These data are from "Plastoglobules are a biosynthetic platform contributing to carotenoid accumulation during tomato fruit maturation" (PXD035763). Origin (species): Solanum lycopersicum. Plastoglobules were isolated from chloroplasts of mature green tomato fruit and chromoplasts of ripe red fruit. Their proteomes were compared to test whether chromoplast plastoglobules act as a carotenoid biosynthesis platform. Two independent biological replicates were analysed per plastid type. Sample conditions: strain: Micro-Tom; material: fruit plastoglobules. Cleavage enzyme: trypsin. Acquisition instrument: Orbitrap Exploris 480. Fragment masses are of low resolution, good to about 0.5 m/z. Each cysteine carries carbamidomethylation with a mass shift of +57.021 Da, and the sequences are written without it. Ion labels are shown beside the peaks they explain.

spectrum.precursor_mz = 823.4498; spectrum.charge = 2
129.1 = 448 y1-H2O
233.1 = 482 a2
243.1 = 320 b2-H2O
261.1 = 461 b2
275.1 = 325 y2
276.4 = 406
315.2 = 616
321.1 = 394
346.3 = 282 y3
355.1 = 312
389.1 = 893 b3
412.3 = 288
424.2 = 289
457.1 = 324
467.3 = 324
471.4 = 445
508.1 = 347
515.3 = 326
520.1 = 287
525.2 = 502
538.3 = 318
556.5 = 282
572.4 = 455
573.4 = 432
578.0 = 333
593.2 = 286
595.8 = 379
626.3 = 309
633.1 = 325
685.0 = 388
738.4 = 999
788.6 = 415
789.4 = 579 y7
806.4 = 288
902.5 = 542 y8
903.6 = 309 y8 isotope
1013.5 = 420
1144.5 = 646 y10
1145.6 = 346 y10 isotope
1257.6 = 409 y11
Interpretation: LFQLNQLSLNEAQK (99%)
Chemical formula: C73H120N20O23 | Monoisotopic mass: 1644.8835 Da | Intensity explained: 37% | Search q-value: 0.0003 | Organism: Solanum lycopersicum | Neutral mass: 1644.885 Da